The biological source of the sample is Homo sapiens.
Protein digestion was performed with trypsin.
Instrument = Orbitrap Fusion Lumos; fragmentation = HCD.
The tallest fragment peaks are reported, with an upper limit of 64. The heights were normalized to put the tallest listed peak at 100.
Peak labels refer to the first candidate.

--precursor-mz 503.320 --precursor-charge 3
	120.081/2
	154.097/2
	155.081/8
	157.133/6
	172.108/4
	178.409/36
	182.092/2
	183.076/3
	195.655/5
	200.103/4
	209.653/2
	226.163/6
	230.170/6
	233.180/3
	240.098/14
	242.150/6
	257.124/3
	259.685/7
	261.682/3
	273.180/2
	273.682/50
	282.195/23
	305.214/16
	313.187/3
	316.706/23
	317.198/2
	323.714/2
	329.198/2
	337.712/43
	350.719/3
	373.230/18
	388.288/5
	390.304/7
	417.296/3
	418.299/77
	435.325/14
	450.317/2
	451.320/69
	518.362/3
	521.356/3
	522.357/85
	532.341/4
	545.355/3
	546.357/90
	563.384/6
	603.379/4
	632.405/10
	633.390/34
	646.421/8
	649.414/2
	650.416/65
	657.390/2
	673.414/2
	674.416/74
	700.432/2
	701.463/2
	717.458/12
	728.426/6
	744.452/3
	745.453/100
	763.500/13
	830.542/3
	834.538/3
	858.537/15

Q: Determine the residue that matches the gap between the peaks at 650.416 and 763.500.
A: The distance between the peaks is 113.084, which fits the residue mass of leucine or isoleucine (L/I), 113.084.

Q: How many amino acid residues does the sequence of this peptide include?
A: Peptide length = 8 residues.

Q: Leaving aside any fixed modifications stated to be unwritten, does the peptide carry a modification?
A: Yes, it carries a TMTpro tag on the N-terminus and a TMTpro tag on K8.

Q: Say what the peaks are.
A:
* 451.320 = y1
* 226.163 = y1++
* 522.357 = y2
* 261.682 = y2++
* 650.416 = y3
* 763.500 = y4
* 834.538 = y5
* 418.299 = b1
* 546.357 = b2
* 674.416 = b3
* 745.453 = b4
* 858.537 = b5
* 632.405 = y3-H2O
* 633.390 = y3-NH3
* 317.198 = y3-NH3++
* 657.390 = b3-NH3
* 728.426 = b4-NH3
* 390.304 = a1
* 518.362 = a2
* 646.421 = a3
* 717.458 = a4
* 830.542 = a5
* 172.108 = int. QA-CO
* 200.103 = int. QA
* 242.150 = int. IQ
* 257.124 = int. QQ
* 313.187 = int. QAI
* 305.214 = whole tag

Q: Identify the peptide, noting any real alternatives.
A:
#1 (+304.21)-LQQAIQAK(+304.21): high, 99%

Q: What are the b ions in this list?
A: b1, b2, b3, b4 and b5.